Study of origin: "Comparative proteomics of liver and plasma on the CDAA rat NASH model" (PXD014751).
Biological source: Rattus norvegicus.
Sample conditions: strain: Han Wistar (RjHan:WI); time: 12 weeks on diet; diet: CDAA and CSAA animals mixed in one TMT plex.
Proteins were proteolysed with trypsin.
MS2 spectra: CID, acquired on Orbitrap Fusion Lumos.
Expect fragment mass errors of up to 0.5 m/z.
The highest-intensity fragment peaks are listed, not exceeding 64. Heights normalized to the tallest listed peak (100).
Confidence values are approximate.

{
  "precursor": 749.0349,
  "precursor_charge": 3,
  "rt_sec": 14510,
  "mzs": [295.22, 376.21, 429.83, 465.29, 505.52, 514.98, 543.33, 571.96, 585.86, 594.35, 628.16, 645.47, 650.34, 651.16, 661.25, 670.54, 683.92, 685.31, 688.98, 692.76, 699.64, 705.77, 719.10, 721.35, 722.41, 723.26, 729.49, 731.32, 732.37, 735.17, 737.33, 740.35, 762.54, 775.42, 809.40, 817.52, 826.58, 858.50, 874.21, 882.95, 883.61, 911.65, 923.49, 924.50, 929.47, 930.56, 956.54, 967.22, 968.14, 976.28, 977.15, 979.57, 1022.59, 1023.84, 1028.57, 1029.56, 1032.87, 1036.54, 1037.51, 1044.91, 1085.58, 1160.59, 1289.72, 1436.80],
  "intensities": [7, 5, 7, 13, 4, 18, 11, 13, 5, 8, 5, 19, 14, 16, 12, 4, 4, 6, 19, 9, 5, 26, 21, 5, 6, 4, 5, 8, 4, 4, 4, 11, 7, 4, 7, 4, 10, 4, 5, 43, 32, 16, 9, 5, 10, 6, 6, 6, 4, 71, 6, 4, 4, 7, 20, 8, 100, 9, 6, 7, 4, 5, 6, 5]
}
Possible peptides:
  [+229.1629]-QENQEAVGGFFSQIGELY (0.90)
Mods: a TMT 6/10/11-plex tag on the N-terminus
Formula: C98[13C]4H150N23[15N]O33
Theoretical neutral mass: 2244.0902 Da
Explained intensity: 61%
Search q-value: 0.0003
Source protein: Nipsnap homolog 1 (Nipsnap1, A0A8I6ALY8)
Location: 242-259
Peptide ends: one end was not made by the enzyme
Order not shown by the fragments: Q1-Q4
Fragment ions:
mz,ion
295.22,y2
465.29,b6++
514.98,b7++
543.33,b8++ or y9-H2O++
571.96,b9++
594.35,y5
645.47,b10++
719.10,b11++
722.41,y6
729.49,b4
762.54,b12++
809.40,y7
817.52,b13-H2O++
826.58,b13++
858.50,b5
882.95,b14++
911.65,b15++
929.47,b6
930.56,b6 13C
956.54,y8
976.28,b16++
1028.57,b7
1029.56,b7 13C
1032.87,b17++
1085.58,b8
1160.59,y10
1289.72,b10
1436.80,b11